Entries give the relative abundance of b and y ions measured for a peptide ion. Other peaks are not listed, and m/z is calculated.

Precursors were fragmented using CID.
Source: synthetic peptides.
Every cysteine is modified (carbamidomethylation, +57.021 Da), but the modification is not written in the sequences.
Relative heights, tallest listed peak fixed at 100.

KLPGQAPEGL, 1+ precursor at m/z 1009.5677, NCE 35
415.219, 10 <y4> | 486.256, 4 <y5> | 524.319, 1 <b5> | 595.356, 11 <b6>
768.389, 100 <y8> | 821.452, 8 <b8> | 878.473, 5 <b9> | 881.473, 17 <y9>

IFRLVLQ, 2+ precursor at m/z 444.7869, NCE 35
147.076, 35 <y1> | 260.160, 51 <y2> | 261.160, 13 <b2> | 315.210, 1 <b5++>
359.229, 5 <y3> | 371.752, 4 <b6++> | 388.245, 5 <y6++> | 417.261, 17 <b3>
472.313, 6 <y4> | 530.345, 7 <b4> | 628.414, 28 <y5> | 629.413, 83 <b5>
742.497, 100 <b6> | 775.482, 8 <y6>

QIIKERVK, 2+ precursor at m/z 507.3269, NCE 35
147.113, 5 <y1> | 242.150, 6 <b2> | 306.689, 1 <b5++> | 355.234, 11 <b3>
384.740, 2 <b6++> | 386.756, 1 <y6++> | 402.282, 1 <y3> | 434.274, 14 <b7++>
443.298, 3 <y7++> | 483.329, 4 <b4> | 531.325, 1 <y4> | 659.420, 42 <y5>
772.504, 5 <y6> | 867.541, 100 <b7> | 885.588, 15 <y7>

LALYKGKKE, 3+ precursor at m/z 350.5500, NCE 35
185.128, 13 <b2> | 231.140, 1 <y4++> | 295.187, 1 <y5++> | 323.700, 2 <b6++>
376.719, 9 <y6++> | 433.261, 100 <y7++> | 451.795, 2 <b8++> | 461.272, 4 <y4>
468.779, 93 <y8++> | 589.371, 1 <b5>

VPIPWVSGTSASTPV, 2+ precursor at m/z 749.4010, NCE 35
215.139, 10 <y2> | 310.213, 3 <b3> | 316.187, 5 <y3> | 403.219, 3 <y4>
474.256, 2 <y5> | 561.288, 5 <y6> | 593.345, 4 <b5> | 662.336, 25 <y7>
692.413, 20 <b6> | 719.357, 15 <y8> | 779.445, 3 <b7> | 806.389, 8 <y9>
836.466, 2 <b8> | 905.457, 4 <y10> | 937.514, 4 <b9> | 1024.546, 3 <b10>
1095.583, 9 <b11> | 1182.615, 11 <b12> | 1188.589, 6 <y12> | 1283.663, 100 <b13>

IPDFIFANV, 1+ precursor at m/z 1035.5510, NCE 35
326.171, 3 <b3> | 450.235, 5 <y4> | 473.239, 75 <b4> | 563.319, 5 <y5>
586.324, 59 <b5> | 710.387, 7 <y6> | 733.392, 57 <b6> | 804.429, 84 <b7>
918.472, 100 <b8> | 922.467, 19 <y8>

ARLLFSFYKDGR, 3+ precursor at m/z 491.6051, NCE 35
175.119, 6 <y1> | 228.146, 3 <b2> | 232.140, 88 <y2> | 238.135, 4 <y4++>
301.195, 2 <b5++> | 319.666, 26 <y5++> | 341.230, 2 <b3> | 344.711, 7 <b6++>
347.167, 35 <y3> | 393.201, 27 <y6++> | 418.245, 6 <b7++> | 436.717, 8 <y7++>
454.314, 15 <b4> | 475.262, 49 <y4> | 510.251, 4 <y8++> | 563.824, 1 <b9++>
566.793, 4 <y9++> | 601.382, 19 <b5> | 621.338, 100 <b10++> | 623.335, 11 <y10++>
638.326, 53 <y5> | 649.848, 3 <b11++> | 688.414, 32 <b6> | 785.394, 9 <y6>
835.482, 32 <b7> | 872.426, 3 <y7> | 998.546, 12 <b8>

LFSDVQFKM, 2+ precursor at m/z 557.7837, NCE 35
261.160, 28 <b2> | 277.144, 1 <y4++> | 278.153, 9 <y2> | 348.192, 5 <b3>
425.222, 11 <y3> | 427.707, 2 <y7++> | 463.219, 5 <b4> | 483.258, 7 <b8++>
501.242, 5 <y8++> | 562.287, 3 <b5> | 652.349, 6 <y5> | 690.346, 10 <b6>
767.376, 8 <y6> | 837.414, 19 <b7> | 854.408, 100 <y7> | 965.509, 16 <b8>
1001.476, 4 <y8>

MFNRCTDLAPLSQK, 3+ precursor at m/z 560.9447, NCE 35
275.171, 1 <y2> | 279.116, 3 <b2> | 286.674, 28 <y5++> | 322.192, 7 <y6++>
355.149, 2 <b5++> | 362.203, 5 <y3> | 378.734, 2 <y7++> | 393.159, 1 <b3>
405.673, 2 <b6++> | 463.186, 19 <b7++> | 475.287, 5 <y4> | 486.772, 1 <y9++>
519.728, 26 <b8++> | 549.260, 5 <b4> | 555.247, 8 <b9++> | 572.340, 100 <y5>
603.773, 1 <b10++> | 643.377, 22 <y6> | 644.838, 9 <y11++> | 660.315, 3 <b11++>
701.859, 14 <y12++> | 703.831, 1 <b12++> | 709.291, 2 <b5> | 756.461, 10 <y7>
767.861, 1 <b13++> | 775.393, 12 <y13++> | 810.339, 2 <b6> | 871.488, 4 <y8>
925.365, 6 <b7> | 1038.450, 3 <b8> | 1109.487, 10 <b9>